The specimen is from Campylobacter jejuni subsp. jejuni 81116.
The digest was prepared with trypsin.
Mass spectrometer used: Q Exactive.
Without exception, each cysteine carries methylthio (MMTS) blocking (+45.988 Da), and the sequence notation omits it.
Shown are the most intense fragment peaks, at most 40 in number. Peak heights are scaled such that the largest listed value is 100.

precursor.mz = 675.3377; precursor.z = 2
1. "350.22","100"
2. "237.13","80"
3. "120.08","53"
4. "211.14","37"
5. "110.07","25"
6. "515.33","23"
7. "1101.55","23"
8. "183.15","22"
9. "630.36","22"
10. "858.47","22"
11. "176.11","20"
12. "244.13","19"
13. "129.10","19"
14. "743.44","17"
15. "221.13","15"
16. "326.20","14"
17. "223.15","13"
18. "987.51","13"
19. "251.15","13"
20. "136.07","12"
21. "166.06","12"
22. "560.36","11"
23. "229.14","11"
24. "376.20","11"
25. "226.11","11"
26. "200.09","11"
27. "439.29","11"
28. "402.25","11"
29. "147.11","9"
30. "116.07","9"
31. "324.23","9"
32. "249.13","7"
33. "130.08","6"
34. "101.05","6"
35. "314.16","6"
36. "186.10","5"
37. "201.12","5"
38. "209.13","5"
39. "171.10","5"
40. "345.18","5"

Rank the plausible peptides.
1) FTNEDIDLGAVR	0.99

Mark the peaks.
immonium F at 120.08, a(2) at 221.13, b(2) at 249.13, y(4) at 402.25, y(5) at 515.33, y(6) at 630.36, y(7) at 743.44, y(8) at 858.47, y(9) at 987.51, y(10) at 1101.55

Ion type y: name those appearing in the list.
y4, y5, y6, y7, y8, y9 and y10.

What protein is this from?
Uncharacterized protein (C3H42_01750, A0A1E7NSC5), residues 53 to 64 (other genes whose proteins hold it: 2).

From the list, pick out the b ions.
b2.